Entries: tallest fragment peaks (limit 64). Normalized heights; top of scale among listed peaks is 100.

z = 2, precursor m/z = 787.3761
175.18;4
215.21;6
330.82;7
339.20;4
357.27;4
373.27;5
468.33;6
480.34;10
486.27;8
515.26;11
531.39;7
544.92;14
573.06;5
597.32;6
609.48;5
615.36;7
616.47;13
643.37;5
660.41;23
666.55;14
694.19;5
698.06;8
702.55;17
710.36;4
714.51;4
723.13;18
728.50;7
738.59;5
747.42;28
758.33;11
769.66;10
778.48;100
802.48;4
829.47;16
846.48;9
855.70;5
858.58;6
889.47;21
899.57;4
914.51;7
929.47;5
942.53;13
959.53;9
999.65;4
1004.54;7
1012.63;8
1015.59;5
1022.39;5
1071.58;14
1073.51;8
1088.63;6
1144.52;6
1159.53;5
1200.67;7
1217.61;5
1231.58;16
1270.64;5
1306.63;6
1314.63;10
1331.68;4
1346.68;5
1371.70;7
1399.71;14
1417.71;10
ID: EINEELADEARER
Match confidence: high, 99%
Modified residues: none
Theoretical neutral mass: 1572.7380 Da
Bonds covered: 10 of 12
Ion assignments: prec-H2O++ = 778.48; y5+ = 660.41; y12++ = 723.13; y7-NH3+ = 829.47; b12+ = 1399.71; y11++ = 666.55; y9-NH3+ = 1071.58; y9++ = 544.92; y8-NH3+ = 942.53; y6-NH3+ = 758.33; y11-NH3+ = 1314.63; y8++ = 480.34; y7+ = 846.48; y8+ = 959.53; b4+ = 486.27; y10-NH3+ = 1200.67; y4+ = 531.39; b8+ = 914.51; b5+ = 615.36; b6+ = 728.50; a12+ = 1371.70; b5-H2O+ = 597.32; y9+ = 1088.63; b4-H2O+ = 468.33; a2+ = 215.21; b11+ = 1270.64; y10+ = 1217.61; y5-NH3+ = 643.37; a9+ = 1015.59; y10++ = 609.48; b3-H2O+ = 339.20; y1+ = 175.18; y11+ = 1331.68; b3+ = 357.27; b6-H2O+ = 710.36

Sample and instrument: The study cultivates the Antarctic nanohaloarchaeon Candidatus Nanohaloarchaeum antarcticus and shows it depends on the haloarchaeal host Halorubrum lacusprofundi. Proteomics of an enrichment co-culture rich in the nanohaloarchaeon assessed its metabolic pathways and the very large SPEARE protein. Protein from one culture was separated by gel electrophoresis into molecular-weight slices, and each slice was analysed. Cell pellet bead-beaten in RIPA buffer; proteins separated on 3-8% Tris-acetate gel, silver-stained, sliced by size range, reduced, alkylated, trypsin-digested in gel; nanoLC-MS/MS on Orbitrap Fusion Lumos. Sample details: run type: fraction series; organism: Candidatus Nanohaloarchaeum antarcticus with Halorubrum lacusprofundi (enrichment co-culture); material: cells (whole cell protein extract); extract: SDS-PAGE gel slice, in-gel trypsin digest; fraction: gel slice below 52 kDa. Enzyme used for proteolysis: trypsin. Data acquired on Orbitrap Fusion Lumos. Expect fragment mass errors of up to 0.5 m/z.